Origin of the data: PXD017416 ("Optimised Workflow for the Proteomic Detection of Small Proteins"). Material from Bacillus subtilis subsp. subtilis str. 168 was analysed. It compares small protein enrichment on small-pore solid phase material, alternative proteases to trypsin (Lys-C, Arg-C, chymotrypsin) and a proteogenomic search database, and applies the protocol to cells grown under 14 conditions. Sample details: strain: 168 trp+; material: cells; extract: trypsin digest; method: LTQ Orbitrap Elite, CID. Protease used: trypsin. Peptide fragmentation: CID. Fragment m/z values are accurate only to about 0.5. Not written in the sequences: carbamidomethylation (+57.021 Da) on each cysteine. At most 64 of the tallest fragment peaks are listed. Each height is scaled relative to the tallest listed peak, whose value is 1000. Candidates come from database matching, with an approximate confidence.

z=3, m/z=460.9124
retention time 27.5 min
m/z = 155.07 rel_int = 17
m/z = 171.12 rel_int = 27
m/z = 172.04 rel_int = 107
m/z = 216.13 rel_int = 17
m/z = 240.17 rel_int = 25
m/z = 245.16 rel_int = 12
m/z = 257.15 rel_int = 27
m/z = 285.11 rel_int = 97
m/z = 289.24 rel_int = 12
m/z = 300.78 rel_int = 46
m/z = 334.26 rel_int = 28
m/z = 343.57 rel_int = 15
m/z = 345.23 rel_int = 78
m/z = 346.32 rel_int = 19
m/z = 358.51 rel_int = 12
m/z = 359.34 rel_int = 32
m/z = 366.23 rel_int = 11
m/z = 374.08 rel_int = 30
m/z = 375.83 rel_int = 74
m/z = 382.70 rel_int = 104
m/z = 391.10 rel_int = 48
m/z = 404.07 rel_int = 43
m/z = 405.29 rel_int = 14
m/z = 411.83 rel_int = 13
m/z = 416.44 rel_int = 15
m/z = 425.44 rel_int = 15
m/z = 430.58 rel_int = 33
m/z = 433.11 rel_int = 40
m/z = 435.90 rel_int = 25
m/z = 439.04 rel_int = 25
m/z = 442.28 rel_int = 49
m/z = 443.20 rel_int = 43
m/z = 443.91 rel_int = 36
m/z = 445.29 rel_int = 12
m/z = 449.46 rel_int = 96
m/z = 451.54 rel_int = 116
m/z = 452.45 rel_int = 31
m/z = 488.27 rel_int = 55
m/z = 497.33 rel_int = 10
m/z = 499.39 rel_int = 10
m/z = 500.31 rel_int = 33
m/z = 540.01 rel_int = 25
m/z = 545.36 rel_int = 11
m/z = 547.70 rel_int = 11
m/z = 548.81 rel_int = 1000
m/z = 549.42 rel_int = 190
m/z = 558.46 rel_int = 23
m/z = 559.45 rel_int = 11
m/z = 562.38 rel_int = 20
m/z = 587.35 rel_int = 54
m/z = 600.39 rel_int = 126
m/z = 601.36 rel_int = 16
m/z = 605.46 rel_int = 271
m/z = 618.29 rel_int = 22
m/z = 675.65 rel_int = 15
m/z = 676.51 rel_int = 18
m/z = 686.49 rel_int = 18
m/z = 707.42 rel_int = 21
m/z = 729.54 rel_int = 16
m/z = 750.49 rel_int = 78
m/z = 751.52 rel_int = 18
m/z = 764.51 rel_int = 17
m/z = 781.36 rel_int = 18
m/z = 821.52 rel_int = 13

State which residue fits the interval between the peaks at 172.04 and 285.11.
Gap of 113.07 observed, consistent with residue mass 113.08 for leucine or isoleucine (L/I).

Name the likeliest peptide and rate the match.
GNLPNREPDIQK
Probability correct: 99%
Other contenders: none

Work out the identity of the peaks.
- b2, 172.04
- b3, 285.11
- y5++, 300.78
- y8++, 500.31
- y9++, 548.81
- y5, 600.39
- y5 isotope, 601.36
- y10++, 605.46

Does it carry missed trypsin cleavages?
1 in total, after R6.

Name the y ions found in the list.
y5, y8, y9 and y10.

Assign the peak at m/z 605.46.
m/z 605.46 is assigned as y10++, that is, the last 10 residues (LPNREPDIQK), charge 2+.